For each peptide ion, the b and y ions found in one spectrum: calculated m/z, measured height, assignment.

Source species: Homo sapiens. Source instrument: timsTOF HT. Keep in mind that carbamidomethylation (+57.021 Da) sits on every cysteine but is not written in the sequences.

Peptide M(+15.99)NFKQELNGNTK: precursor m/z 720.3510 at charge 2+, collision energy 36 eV
262.086/535(b2)  409.154/614(b3)  419.225/356(y4)  533.268/456(y5)  646.352/762(y6)  665.308/465(b5)  775.394/535(y7)  794.350/436(b6)
903.453/1000(y8)  1031.548/673(y9)

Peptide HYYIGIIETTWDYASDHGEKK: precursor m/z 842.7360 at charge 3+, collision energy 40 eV
301.130/713(b2)  430.737/611(b7^2+)  577.277/1000(b4)  598.331/750(y5)  634.298/519(b5)  689.346/602(b11^2+)  718.826/481(y12^2+)  747.382/269(b6)
769.350/657(y13^2+)  800.390/648(y7)  833.871/500(y14^2+)  907.425/278(b15^2+)  946.955/370(y16^2+)  989.509/565(b8)  1034.490/324(y9)  1113.539/806(y19^2+)
1191.604/519(b10)  1335.596/426(y11)

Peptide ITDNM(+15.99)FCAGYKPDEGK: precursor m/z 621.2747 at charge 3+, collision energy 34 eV
333.177/206(y3)  447.222/735(y8^2+)  545.257/397(y5)  636.290/544(y11^2+)  673.352/272(y6)  709.808/463(y12^2+)  766.829/978(y13^2+)  824.343/1000(y14^2+)
829.845/713(b14^2+)  836.415/559(y7)  874.866/448(y15^2+)  893.436/500(y8)  964.473/346(y9)  1124.504/243(y10)  1418.608/566(y12)

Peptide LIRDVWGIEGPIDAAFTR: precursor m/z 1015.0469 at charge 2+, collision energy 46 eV
383.277/587(b3)  498.303/1000(b4)  565.309/957(y5)  597.372/772(b5)  680.336/554(y6)  783.451/880(b6)  840.473/304(b7)  947.495/522(y9)
953.557/380(b8)  1076.537/576(y10)  1082.599/402(b9)  1139.621/413(b10)  1464.785/402(b13)  1606.859/413(b15)

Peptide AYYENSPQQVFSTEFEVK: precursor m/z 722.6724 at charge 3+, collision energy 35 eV
375.224/1000(y3)  641.257/388(b5)  839.415/918(y7)  953.400/684(b8)  986.483/908(y8)  1081.458/479(b9)  1085.551/469(y9)  1213.610/469(y10)

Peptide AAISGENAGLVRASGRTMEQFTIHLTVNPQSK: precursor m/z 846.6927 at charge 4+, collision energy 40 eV
256.166/236(b3)  459.256/1000(y4)  573.299/358(y5)  619.349/488(y11^2+)  714.342/528(b8)  773.415/285(y7)  886.499/366(y8)  1023.558/236(y9)

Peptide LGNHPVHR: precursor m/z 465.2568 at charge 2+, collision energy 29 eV
312.178/462(y2)  422.215/323(b4)  508.299/1000(y4)  519.267/360(b5)  618.336/220(b6)  645.358/344(y5)  759.401/393(y6)  816.422/226(y7)

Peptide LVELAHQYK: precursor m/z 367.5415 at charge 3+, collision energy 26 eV
288.150/831(y4^2+)  310.176/170(y2)  323.669/417(y5^2+)  380.211/226(y6^2+)  438.235/500(y3)  575.294/569(y4)  646.331/1000(y5)  759.415/931(y6)
888.457/217(y7)

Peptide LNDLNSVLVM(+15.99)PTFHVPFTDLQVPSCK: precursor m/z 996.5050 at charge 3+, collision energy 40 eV
343.161/655(b3)  456.245/345(b4)  491.228/460(y4)  590.297/584(y5)  657.320/372(b6)  718.355/389(y6)  756.389/257(b7)  837.919/593(y14^2+)
848.940/407(b15^2+)  936.969/496(y16^2+)  968.541/496(b9)  1010.487/496(y17^2+)  1115.577/407(b10)  1116.563/1000(y19^2+)  1194.582/513(y10)  1209.613/566(y21^2+)
1266.635/620(y22^2+)  1291.635/336(y11)